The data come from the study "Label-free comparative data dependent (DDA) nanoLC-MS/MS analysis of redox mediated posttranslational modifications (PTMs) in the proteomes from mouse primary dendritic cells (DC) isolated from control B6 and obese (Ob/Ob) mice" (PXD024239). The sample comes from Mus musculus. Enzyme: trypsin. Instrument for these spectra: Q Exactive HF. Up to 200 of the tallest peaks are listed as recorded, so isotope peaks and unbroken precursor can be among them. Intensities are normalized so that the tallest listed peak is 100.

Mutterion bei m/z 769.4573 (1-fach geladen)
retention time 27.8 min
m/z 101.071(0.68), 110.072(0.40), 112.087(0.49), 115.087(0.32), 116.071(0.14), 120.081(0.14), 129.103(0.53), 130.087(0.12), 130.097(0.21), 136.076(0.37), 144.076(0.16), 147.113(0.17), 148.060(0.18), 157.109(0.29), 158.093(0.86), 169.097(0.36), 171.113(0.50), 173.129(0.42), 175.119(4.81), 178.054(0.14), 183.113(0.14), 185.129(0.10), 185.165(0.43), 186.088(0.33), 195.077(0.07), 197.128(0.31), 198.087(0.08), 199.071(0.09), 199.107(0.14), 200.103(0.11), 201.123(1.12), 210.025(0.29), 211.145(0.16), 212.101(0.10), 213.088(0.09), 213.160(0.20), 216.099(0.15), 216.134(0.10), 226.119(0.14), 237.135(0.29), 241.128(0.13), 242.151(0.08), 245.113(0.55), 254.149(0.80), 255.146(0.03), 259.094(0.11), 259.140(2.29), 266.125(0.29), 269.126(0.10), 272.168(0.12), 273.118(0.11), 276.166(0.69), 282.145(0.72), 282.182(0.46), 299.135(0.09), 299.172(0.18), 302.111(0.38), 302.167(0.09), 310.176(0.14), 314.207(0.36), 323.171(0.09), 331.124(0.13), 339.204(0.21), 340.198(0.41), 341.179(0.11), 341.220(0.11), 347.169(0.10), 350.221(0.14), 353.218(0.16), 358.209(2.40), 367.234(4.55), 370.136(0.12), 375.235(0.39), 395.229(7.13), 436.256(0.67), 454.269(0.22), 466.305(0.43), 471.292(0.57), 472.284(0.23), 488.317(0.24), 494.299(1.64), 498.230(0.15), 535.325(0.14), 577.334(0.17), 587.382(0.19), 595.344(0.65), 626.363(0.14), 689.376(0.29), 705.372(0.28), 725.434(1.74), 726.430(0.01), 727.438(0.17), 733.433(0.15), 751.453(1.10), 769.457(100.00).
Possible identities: {"[Gln->pyro-Glu]-QAVIVTR": 0.99}
PTMs: cyclisation to pyroglutamate on the N-terminus
Precursor error: +0.8 ppm
Backbone bonds with an ion: 5 of 6
Peaks accounted for:
175.119 y1
276.166 y2
375.235 y3
488.317 y4
587.382 y5
282.145 b3
395.229 b4
494.299 b5
595.344 b6
157.109 y1-H2O
471.292 y4-NH3
577.334 b6-H2O
254.149 a3
367.234 a4
466.305 a5
751.453 parent-H2O
769.457 parent
314.207 int IVT
101.071 imm. Q
112.087 imm. R-NH3